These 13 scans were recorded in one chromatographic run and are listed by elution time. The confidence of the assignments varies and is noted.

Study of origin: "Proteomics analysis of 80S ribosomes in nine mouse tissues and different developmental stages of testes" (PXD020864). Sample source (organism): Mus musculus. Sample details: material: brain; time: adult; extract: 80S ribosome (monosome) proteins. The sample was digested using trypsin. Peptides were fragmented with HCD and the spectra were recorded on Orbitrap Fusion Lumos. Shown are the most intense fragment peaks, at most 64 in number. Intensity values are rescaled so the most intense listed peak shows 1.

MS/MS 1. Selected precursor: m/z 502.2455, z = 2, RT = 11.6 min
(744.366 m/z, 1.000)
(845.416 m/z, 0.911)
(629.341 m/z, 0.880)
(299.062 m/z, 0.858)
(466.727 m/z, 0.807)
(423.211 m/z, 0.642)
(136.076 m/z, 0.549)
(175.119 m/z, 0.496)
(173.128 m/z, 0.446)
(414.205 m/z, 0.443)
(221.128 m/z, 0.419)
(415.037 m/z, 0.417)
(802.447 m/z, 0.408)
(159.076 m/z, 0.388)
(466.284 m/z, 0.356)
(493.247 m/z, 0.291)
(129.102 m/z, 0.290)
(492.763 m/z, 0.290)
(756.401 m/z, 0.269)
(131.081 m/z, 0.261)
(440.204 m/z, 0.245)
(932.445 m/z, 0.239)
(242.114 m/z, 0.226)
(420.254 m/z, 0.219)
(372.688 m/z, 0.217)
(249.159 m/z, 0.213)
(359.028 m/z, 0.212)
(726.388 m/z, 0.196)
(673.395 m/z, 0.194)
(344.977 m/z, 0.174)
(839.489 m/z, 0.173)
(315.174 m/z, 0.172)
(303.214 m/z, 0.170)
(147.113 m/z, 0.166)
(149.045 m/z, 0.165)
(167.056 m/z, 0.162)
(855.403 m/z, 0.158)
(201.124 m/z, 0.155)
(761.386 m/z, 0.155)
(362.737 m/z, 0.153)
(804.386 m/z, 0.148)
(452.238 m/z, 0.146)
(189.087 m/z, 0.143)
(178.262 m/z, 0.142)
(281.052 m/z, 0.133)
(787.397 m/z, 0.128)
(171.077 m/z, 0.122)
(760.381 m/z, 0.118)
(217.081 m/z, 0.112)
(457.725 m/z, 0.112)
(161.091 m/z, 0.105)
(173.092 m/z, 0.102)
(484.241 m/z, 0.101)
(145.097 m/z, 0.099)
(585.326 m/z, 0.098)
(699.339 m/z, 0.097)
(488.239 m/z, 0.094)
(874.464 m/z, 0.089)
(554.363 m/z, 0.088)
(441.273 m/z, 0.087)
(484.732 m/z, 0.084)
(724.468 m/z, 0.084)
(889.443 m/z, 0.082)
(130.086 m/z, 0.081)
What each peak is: y1 (175.119); y2 (303.214); y4 (629.341); y4++ (315.174); y5 (744.366); y5++ (372.688); y6 (845.416); y6++ (423.211); y7 (932.445); y7++ (466.727); b2 (159.076); y6-H2O++ (414.205); y7-H2O++ (457.725); b3-H2O (242.114); a2 (131.081); internal ST-CO (161.091); internal ST-H2O (171.077); internal ST (189.087); internal TD (217.081); immonium Y (136.076)
First choice: ASTDYYKR
Reliability: 99%
Mass error: -0.6 ppm
Neutral mass: 1002.476 Da

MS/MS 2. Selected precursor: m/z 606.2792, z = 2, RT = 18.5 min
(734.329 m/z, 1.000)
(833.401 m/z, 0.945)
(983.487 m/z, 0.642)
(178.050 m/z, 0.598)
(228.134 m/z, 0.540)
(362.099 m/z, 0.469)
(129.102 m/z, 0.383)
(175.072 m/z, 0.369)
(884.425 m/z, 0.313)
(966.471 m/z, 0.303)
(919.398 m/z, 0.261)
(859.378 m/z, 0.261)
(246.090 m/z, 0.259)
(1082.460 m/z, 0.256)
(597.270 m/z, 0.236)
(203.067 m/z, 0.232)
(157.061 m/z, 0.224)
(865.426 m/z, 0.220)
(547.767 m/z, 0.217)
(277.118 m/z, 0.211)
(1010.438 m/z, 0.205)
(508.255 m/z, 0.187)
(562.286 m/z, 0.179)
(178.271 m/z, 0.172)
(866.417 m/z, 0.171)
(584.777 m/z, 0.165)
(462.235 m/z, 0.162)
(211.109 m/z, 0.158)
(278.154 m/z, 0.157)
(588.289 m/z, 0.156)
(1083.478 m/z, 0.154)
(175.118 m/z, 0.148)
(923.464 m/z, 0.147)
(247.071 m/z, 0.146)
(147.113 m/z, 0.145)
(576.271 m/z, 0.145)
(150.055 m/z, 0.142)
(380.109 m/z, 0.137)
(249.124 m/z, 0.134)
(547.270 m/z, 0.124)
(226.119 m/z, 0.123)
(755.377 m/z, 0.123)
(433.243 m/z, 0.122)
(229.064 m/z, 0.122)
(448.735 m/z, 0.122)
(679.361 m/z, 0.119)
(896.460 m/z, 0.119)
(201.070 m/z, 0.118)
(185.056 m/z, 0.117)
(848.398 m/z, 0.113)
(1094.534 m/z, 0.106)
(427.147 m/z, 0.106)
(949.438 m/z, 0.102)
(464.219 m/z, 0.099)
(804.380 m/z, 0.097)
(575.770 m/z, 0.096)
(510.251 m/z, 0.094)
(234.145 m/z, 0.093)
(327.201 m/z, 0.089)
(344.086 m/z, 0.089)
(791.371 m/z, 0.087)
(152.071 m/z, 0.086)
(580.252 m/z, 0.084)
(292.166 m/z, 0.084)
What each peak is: y1 (175.118); y4 (508.255); y5 (679.361); y7 (865.426); y8 (966.471); b2 (246.090); y6-NH3 (791.371); y7-NH3 (848.398); y8-NH3 (949.438); b2-NH3 (229.064); parent-H2O++ (597.270)
First choice: MNTGEK[Carbamyl]TTMR
Reliability: 40%
Neutral mass: 1210.544 Da

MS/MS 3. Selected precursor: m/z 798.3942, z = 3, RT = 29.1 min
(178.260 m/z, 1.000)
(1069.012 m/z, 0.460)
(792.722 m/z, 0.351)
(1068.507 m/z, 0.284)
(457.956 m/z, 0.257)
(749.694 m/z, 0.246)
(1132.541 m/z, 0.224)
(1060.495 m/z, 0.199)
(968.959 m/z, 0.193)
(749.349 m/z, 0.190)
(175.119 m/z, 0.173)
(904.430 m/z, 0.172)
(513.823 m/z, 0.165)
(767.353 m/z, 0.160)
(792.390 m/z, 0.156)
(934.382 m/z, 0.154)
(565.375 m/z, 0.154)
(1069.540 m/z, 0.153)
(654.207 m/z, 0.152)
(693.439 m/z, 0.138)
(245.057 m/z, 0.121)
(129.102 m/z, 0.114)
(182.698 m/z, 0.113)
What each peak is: y1 (175.119); y15++ (904.430); y16++ (968.959); y18++ (1068.507); y19++ (1132.541); parent-NH3+++ (792.390); parent-NH3+++ isotope (792.722); y18++ isotope (1069.012)
First choice: KQAQEKFDLSENC[Carbamidomethyl]SERPGLR picked at isotope +1
Reliability: 90%
Neutral mass: 2392.161 Da (M+1 peak)

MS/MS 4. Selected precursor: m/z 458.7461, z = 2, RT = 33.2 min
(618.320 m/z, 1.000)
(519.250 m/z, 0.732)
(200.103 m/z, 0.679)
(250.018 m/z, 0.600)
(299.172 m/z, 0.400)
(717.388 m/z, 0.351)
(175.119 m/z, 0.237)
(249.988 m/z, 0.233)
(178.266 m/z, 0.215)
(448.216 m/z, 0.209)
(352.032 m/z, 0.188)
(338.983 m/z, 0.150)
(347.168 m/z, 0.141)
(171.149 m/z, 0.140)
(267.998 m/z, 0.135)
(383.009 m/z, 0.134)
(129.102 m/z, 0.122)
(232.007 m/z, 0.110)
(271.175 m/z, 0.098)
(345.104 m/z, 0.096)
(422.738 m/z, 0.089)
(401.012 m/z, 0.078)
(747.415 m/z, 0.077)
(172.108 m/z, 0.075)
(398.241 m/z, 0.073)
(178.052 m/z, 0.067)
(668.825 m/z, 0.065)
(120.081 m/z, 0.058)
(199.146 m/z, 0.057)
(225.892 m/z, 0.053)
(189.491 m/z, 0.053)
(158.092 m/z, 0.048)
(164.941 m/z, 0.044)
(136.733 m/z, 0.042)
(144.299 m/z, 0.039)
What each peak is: y1 (175.119); y3 (347.168); y4 (448.216); y5 (519.250); y6 (618.320); y7 (717.388); b2 (200.103); b3 (299.172); b4 (398.241); y1-NH3 (158.092); a2 (172.108); a3 (271.175); internal VV-CO (171.149); internal VV (199.146)
First choice: [Carbamyl]-GVVVATGDR
Reliability: 85%
Mass error: +0.3 ppm
Neutral mass: 915.478 Da

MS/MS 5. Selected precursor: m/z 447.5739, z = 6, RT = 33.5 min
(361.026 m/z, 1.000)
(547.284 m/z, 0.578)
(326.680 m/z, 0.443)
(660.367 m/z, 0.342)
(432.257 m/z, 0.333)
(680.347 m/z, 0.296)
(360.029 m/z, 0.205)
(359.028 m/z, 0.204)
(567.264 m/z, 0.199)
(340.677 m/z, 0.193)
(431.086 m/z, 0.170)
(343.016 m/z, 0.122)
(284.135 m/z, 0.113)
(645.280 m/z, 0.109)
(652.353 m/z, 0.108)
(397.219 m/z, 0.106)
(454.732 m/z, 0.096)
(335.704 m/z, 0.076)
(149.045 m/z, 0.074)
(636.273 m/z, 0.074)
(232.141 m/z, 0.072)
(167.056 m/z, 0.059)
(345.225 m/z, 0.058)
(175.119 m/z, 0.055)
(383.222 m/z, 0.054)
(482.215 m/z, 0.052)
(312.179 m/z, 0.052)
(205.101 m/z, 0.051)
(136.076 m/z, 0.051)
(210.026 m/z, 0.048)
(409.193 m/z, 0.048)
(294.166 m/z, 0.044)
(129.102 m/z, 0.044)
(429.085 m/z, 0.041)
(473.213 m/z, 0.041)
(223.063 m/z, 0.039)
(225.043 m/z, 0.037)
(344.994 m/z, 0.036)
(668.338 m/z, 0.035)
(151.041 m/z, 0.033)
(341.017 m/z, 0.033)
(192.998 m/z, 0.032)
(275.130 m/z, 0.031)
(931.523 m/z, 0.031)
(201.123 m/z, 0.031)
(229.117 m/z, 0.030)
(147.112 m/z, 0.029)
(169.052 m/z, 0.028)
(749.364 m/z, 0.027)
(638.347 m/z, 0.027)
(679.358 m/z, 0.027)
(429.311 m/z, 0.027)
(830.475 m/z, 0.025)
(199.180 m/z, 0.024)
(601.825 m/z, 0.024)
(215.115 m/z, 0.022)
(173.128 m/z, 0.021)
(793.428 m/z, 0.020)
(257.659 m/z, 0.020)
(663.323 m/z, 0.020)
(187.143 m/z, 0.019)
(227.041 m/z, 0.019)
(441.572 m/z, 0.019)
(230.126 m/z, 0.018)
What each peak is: none
First choice: unidentified
Neutral mass: 2679.400 Da

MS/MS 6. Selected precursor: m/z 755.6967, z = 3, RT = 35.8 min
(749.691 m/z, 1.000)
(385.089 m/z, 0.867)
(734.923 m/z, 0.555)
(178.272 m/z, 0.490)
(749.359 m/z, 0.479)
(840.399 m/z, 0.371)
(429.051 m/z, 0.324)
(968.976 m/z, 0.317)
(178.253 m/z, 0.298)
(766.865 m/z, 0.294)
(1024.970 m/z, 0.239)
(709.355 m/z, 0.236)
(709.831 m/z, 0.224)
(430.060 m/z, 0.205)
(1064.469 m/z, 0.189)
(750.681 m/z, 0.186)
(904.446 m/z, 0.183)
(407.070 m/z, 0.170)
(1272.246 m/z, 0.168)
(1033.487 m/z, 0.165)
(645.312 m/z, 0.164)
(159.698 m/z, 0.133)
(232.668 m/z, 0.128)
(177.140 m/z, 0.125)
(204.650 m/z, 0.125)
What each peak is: y12++ (709.355); y13++ (766.865); y14++ (840.399); y15++ (904.446); y16++ (968.976); parent-H2O+++ (749.359); parent-NH3+++ (749.691)
First choice: QAQEKFDLSENC[Carbamidomethyl]SERPGLR picked at isotope +1
Reliability: 90%
Neutral mass: 2264.068 Da (M+1 peak)

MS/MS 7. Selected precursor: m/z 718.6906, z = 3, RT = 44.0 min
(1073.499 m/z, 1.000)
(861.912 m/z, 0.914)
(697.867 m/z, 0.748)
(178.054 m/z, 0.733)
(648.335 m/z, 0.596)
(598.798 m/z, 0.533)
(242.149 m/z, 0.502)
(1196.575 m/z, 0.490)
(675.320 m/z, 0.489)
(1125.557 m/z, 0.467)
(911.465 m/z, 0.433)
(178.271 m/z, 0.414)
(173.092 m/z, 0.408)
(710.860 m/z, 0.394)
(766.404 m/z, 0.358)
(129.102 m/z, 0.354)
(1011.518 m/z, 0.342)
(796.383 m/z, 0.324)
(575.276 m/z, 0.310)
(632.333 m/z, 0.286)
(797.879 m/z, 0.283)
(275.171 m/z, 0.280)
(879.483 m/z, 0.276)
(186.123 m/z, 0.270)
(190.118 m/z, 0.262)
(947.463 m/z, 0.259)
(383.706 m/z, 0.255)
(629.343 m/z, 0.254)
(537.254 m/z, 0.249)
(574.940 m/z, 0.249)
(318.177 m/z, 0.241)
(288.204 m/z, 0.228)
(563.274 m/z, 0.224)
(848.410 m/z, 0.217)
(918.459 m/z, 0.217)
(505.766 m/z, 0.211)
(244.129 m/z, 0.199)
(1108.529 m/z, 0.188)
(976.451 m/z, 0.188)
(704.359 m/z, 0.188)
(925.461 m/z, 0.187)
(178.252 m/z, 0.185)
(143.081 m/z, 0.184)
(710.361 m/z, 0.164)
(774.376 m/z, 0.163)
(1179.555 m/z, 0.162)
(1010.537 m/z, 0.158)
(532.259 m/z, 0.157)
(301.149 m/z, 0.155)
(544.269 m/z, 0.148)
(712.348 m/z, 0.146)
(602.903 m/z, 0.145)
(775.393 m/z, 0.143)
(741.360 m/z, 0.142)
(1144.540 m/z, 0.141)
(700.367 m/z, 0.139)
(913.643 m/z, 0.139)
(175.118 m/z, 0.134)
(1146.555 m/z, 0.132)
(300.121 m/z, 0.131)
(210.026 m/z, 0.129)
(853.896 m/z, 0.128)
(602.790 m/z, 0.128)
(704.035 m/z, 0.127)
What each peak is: y1 (175.118); y8 (675.320); y9 (774.376); y11 (976.451); y12 (1073.499); y12++ (537.254); y13 (1144.540); b7 (700.367); b9 (911.465); b10 (1010.537); b10++ (505.766); a1 (129.102)
First choice: [Carbamyl]-IKTDGAAPNVAPSDVGGGGGTNR
Reliability: 30%
Neutral mass: 2153.050 Da

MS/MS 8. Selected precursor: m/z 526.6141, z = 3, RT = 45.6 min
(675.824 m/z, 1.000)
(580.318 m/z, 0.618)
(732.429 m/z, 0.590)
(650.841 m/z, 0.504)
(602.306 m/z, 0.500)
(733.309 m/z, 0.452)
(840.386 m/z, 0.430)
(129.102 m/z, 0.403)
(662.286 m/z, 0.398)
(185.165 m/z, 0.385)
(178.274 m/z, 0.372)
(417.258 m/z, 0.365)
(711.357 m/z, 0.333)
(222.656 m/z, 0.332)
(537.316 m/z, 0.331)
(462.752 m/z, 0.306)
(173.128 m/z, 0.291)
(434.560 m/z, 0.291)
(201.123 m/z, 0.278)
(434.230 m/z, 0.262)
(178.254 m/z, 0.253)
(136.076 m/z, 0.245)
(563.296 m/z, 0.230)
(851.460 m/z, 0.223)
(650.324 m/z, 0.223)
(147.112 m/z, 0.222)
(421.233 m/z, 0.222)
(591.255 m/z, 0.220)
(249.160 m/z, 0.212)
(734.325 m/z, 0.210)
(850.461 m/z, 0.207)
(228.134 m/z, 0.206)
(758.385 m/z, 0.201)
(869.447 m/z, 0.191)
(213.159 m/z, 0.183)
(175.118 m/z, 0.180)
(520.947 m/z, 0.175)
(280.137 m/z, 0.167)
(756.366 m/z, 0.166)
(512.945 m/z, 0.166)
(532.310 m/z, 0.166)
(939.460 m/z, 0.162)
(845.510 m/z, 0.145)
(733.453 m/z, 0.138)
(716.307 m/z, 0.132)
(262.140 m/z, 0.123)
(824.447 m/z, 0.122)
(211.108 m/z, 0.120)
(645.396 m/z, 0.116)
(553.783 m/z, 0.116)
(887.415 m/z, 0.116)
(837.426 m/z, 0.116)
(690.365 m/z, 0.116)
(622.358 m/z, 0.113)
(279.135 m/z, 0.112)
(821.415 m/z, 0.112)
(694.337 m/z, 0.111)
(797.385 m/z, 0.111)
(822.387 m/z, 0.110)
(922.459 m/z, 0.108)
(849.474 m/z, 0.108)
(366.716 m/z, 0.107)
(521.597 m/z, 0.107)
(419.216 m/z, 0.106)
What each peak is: none
First choice: unknown
Neutral mass: 1576.820 Da

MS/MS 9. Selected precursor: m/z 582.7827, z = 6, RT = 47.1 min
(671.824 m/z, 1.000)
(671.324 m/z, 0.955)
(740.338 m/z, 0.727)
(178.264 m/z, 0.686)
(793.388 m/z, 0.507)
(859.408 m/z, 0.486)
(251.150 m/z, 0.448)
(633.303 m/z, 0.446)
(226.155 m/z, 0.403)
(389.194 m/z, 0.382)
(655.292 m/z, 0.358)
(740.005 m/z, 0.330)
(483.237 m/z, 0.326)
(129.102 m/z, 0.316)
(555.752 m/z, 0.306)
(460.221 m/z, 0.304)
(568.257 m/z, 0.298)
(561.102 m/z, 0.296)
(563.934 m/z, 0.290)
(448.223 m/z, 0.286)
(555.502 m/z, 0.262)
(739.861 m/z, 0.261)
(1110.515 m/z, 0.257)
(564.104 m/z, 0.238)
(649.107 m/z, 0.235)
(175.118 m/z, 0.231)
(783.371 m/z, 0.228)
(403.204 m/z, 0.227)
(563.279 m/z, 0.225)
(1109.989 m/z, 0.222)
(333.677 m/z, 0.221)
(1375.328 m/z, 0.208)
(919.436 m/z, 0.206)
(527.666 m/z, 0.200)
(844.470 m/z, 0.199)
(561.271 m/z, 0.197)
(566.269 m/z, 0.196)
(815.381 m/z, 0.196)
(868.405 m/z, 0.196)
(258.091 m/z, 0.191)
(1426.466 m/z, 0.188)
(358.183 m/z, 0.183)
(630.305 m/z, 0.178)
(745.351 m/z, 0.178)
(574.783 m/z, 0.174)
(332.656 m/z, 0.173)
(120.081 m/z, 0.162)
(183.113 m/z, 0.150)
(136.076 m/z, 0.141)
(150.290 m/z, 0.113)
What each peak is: y1 (175.118); y3 (403.204); y7 (859.408); y11++ (671.324); y12++ (739.861); y13++ (783.371); y18+++ (740.005); b2 (251.150); b6++ (389.194); internal PKPC[Carbamidomethyl] (483.237); internal PKPC[Carbamidomethyl]F (630.305); immonium F (120.081); y11++ isotope (671.824); y18+++ isotope (740.338)
First choice: LHNFHQLSAPKPC[Carbamidomethyl]FTFSHPNRDPMIDNNR picked at isotope +1
Reliability: 80%
Runners-up: LHNFHQLSAPKPC[Carbamidomethyl]FTFSHPN[Deamidated]RDPMIDNNR (confidence 5%)
The extra dalton could be deamidation or an isotope peak.
Neutral mass: 3490.653 Da (M+1 peak)

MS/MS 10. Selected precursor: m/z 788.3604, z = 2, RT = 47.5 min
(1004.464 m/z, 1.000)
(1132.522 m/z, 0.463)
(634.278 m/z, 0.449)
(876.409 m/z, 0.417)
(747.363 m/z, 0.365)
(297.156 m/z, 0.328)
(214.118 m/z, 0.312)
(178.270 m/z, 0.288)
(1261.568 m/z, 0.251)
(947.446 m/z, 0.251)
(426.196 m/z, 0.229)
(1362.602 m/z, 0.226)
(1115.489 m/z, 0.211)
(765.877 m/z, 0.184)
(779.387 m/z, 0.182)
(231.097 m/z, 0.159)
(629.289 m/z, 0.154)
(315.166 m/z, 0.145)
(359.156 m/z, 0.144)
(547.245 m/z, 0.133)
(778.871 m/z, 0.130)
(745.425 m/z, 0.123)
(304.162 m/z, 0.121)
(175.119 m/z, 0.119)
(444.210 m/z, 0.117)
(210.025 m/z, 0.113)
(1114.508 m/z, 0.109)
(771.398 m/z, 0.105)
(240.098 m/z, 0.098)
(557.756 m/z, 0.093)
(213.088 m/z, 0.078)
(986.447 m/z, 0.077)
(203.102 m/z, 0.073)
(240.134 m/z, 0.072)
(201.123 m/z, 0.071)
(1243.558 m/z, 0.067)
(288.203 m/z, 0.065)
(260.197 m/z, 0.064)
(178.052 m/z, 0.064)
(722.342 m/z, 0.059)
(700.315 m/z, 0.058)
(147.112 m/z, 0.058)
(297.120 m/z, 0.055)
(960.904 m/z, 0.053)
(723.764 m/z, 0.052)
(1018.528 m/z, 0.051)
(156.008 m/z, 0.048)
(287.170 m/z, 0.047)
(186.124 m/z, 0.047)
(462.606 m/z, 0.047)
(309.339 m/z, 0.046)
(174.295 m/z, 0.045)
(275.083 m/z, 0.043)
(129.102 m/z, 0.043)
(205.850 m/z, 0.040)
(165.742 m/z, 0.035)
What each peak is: y1 (175.119); y2 (304.162); y4 (547.245); y5 (634.278); y6 (747.363); y7 (876.409); y8 (947.446); y9 (1004.464); y10 (1132.522); y11 (1261.568); y12 (1362.602); b2 (214.118); b3 (315.166); b4 (444.210); b6 (629.289); y9-H2O (986.447); y10-H2O (1114.508); y10-NH3 (1115.489); y10-H2O++ (557.756); y11-H2O (1243.558); y13-H2O++ (722.342); b3-H2O (297.156); b4-H2O (426.196); a2 (186.124); a3 (287.170); internal VT (201.123); internal TE-CO (203.102); internal TE-H2O (213.088); internal TE (231.097); internal TEQ (359.156)
First choice: [Carbamyl]-AVTEQGAELSNEER
Reliability: 90%
Mass error: -7.0 ppm
Neutral mass: 1574.706 Da

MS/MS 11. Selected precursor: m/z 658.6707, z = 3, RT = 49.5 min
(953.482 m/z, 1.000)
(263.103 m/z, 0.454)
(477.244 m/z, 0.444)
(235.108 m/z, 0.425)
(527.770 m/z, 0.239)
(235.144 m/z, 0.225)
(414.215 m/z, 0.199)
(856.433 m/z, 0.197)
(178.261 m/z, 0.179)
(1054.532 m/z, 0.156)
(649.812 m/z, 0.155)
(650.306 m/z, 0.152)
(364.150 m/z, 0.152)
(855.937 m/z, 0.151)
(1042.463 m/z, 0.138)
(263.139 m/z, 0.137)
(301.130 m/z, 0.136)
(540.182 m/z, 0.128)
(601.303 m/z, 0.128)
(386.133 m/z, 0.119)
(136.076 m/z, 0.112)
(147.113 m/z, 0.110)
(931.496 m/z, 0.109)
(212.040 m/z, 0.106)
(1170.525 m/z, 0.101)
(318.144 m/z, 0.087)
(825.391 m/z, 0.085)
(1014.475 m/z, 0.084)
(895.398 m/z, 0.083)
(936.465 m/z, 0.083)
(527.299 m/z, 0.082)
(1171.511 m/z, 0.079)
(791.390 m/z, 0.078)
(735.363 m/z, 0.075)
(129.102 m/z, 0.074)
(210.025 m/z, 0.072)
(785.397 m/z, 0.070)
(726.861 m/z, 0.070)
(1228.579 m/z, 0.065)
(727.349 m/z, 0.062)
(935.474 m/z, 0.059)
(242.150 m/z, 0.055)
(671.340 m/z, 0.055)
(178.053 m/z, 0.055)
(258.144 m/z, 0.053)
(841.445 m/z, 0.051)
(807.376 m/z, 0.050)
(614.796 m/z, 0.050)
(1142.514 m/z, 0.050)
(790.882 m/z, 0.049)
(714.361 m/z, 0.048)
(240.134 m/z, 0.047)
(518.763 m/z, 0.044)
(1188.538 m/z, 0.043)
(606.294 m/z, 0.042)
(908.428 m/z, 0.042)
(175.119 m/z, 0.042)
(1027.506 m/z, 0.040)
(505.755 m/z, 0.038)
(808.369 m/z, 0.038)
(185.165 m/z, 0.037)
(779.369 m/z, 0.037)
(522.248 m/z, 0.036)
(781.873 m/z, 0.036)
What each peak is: y1 (175.119); y4 (527.299); y8 (1027.506); y10 (1228.579); y10++ (614.796); y11++ (671.340); y12++ (735.363); y14++ (855.937); b2 (263.139); y12-NH3++ (726.861); y13-NH3++ (790.882); a2 (235.144); immonium Y (136.076); y13-NH3++ isotope (791.390); y14++ isotope (856.433)
First choice: YVLQQLSNWQDAHSKR picked at isotope +1
Reliability: 90%
Neutral mass: 1972.990 Da (M+1 peak)

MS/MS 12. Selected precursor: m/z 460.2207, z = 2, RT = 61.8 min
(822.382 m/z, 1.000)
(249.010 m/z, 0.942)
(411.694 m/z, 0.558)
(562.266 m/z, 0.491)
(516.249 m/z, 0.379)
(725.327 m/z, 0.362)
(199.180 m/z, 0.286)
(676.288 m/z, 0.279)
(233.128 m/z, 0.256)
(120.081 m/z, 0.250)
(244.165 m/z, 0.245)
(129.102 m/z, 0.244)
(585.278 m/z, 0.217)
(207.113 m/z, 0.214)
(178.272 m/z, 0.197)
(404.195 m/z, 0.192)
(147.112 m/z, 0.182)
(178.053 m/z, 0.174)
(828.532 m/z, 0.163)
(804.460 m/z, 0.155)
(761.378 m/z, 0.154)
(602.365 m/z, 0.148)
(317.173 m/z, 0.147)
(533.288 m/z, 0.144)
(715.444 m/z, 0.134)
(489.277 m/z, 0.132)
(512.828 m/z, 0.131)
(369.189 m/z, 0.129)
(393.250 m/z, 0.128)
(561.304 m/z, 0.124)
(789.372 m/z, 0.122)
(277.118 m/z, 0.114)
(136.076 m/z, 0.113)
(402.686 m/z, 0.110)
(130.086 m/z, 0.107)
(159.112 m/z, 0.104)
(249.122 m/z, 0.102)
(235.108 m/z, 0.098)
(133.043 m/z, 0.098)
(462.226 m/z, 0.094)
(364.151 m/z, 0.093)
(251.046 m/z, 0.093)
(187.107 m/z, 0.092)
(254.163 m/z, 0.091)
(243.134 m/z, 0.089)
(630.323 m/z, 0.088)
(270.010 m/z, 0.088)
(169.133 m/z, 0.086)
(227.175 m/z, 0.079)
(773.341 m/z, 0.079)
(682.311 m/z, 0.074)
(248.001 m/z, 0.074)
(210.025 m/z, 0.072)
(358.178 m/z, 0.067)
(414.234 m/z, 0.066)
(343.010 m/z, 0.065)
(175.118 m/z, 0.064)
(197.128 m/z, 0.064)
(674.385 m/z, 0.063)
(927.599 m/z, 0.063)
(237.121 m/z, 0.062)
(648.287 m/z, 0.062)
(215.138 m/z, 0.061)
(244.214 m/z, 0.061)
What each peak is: y1 (147.112); y2 (244.165); y3 (404.195); b2 (243.134); b4 (516.249); b5 (676.288); b6 (773.341); y1-H2O (129.102); y1-NH3 (130.086); a2 (215.138); a5 (648.287); immonium C(cam) (133.043)
First choice: ELLC[Carbamidomethyl]C[Carbamidomethyl]PK
Reliability: 30%
Neutral mass: 918.427 Da

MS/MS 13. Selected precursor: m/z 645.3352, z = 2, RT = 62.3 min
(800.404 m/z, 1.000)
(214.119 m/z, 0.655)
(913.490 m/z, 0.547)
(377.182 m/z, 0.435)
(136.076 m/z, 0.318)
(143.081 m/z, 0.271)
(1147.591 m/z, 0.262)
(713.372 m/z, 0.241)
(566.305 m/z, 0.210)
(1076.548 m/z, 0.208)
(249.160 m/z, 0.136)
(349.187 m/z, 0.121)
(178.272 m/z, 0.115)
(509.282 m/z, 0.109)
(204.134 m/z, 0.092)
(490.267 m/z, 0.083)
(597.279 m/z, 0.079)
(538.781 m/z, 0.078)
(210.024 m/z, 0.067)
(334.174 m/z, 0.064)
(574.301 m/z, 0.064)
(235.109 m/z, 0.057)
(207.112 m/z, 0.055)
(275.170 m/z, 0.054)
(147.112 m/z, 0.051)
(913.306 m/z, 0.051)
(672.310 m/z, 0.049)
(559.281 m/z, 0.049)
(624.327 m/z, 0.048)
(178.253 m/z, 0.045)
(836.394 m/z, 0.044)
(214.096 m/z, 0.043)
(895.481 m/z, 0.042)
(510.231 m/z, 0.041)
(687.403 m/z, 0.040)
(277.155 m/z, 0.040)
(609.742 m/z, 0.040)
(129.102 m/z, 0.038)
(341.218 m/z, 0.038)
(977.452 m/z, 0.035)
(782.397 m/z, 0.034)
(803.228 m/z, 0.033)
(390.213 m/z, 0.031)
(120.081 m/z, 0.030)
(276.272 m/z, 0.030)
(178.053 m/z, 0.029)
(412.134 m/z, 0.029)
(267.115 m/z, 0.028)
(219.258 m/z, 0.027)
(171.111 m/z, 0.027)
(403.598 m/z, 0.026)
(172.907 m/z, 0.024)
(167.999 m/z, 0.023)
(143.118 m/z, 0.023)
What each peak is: y1 (147.112); y2 (204.134); y3 (275.170); y5 (509.282); y6 (566.305); y7 (713.372); y8 (800.404); y9 (913.490); y10 (1076.548); y10++ (538.781); y11 (1147.591); y11++ (574.301); b1 (143.081); b2 (214.119); b3 (377.182); b4 (490.267); y1-H2O (129.102); y8-H2O (782.397); y9-H2O (895.481); b5-H2O (559.281); a3 (349.187); internal AY-CO (207.112); internal AY (235.109); internal YI-CO (249.160); internal YI (277.155); immonium F (120.081); immonium Y (136.076)
First choice: [Carbamyl]-VAYISFGPHAGK
Reliability: 85%
Mass error: -0.4 ppm
Neutral mass: 1288.656 Da